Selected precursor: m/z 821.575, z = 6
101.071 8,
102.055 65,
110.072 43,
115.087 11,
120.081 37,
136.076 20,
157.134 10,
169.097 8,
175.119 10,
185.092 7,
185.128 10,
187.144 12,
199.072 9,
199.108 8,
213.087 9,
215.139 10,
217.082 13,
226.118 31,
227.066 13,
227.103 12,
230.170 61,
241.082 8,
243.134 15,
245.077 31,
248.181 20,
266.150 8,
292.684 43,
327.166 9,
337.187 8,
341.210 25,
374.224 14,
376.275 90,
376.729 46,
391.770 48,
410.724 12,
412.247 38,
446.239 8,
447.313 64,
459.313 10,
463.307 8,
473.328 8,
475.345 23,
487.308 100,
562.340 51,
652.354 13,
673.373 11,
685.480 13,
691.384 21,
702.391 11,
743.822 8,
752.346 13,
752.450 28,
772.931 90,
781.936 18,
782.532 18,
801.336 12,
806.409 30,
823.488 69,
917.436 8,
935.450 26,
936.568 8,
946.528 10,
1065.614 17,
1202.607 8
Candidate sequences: no peptide assigned

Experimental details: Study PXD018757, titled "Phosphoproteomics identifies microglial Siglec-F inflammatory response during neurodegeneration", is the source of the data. Sample: Mus musculus. Conditions of this sample: method: TMT labelled, phosphopeptide enrichment, LC-MS/MS. Protein cleavage by trypsin. MS/MS fragmentation: HCD.